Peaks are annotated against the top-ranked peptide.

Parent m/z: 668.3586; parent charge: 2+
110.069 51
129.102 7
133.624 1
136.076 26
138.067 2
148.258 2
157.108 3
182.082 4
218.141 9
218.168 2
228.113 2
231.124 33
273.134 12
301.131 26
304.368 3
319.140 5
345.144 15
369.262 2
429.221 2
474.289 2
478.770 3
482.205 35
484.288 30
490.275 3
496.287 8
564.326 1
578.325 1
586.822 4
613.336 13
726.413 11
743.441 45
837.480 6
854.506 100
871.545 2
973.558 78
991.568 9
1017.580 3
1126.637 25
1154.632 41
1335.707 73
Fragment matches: [(110.069, "imm H"), (136.076, "imm Y"), (182.082, "y1"), (273.134, "int. HY-CO"), (301.131, "int. HY"), (345.144, "y2"), (369.262, "b3"), (482.205, "y3"), (484.288, "b4"), (496.287, "b8 2+"), (613.336, "b5"), (726.413, "b6"), (837.480, "b7-NH3"), (854.506, "b7"), (973.558, "b8-H2O"), (991.568, "b8"), (1126.637, "a9"), (1154.632, "b9"), (1335.707, "precursor")]
Candidates, best first: {"RVLDELKHYY": "99%"}
Theoretical neutral mass: 1334.6983 Da
Explained intensity: 81%
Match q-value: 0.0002
Protein: Mitochondrial proton/calcium exchanger protein (LETM1, O95202)
Protein positions: 156-165
Protein's organism: Homo sapiens
Order taken from the database: R1-L3

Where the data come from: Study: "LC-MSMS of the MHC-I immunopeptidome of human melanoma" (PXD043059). Sample from Homo sapiens. Conditions of this sample: extract: MHC class I immunoprecipitated peptides. Data were acquired on peptides that had not been treated with a protease. Acquisition was done on orbitrap.